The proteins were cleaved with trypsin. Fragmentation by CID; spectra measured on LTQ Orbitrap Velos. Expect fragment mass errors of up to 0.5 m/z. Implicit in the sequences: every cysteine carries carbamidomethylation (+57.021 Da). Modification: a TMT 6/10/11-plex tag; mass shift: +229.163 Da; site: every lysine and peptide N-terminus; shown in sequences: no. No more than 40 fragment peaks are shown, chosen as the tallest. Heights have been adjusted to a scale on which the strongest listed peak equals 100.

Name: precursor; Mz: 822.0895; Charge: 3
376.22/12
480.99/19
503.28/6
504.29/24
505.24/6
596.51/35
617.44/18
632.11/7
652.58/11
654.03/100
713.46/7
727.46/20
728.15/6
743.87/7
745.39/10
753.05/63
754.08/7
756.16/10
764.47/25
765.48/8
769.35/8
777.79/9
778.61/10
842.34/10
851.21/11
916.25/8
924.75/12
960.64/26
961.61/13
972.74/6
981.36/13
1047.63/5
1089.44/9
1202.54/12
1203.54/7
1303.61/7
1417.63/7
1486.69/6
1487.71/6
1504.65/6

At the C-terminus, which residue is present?
Lysine (K).

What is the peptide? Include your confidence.
- AEEGEGGDDITNSPVFLQK (high)

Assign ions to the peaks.
376.22 is y1, 480.99 is y6(2+), 504.29 is y2, 505.24 is y2 13C, 617.44 is y3, 632.11 is y9(2+), 652.58 is b11(2+), 743.87 is b13-H2O(2+), 745.39 is b5, 753.05 is b13(2+), 764.47 is y4, 765.48 is y4 13C, 851.21 is b15(2+), 924.75 is b16(2+) or y15(2+), 960.64 is y6, 961.61 is y6 13C, 981.36 is b17(2+), 1047.63 is y7, 1089.44 is b9, 1202.54 is b10, 1203.54 is b10 13C, 1303.61 is b11, 1417.63 is b12, 1486.69 is b13-H2O, 1487.71 is b13-H2O 13C, 1504.65 is b13

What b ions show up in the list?
b5, b9, b10, b11, b12, b13, b15 and b17.

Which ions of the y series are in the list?
y1, y2, y3, y4, y6, y7 and y9.

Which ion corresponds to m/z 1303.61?
m/z 1303.61 is due to b11, that is, the first 11 residues (AEEGEGGDDIT), charge 1+.